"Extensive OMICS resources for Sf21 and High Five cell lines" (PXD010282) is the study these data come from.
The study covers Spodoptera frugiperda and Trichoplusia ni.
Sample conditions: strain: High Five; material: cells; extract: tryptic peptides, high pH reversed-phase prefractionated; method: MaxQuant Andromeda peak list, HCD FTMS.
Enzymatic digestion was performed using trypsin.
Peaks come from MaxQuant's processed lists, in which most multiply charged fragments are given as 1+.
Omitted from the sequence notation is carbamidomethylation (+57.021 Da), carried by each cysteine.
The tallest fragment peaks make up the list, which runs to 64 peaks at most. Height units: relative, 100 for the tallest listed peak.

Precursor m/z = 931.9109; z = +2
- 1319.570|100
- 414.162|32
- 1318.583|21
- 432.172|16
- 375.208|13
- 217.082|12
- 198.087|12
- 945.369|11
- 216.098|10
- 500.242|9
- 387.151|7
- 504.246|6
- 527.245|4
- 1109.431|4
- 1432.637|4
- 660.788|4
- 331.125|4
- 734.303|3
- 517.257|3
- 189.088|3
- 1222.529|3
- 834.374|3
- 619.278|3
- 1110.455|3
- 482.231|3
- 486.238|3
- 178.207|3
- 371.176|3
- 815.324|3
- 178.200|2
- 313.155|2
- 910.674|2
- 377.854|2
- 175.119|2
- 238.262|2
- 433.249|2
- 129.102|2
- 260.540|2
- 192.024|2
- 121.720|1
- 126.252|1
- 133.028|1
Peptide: SENTLPICDVDDEPMK
Assignment confidence: confident
Mods: only the fixed ones
Formula: C76H123N19O31S2
Calculated monoisotopic mass: 1861.8074 Da
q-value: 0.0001
Protein match: PIN2/TERF1-interacting telomerase inhibitor 1-like (LOC113499369, A0A7E5W5Y4)
Residues: 282-297
Order taken from the database: S1-E2, P6-V10, P14-K16
Assignments: 129.102 is y1-H2O | 189.088 is a2 | 217.082 is b2 | 331.125 is b3 | 371.176 is internal-PIC | 375.208 is y3 | 414.162 is b4-H2O | 432.172 is b4 | 486.238 is y4-H2O | 504.246 is y4 | 527.245 is b5-H2O | 619.278 is y5 | 734.303 is y6 | 1318.583 is y11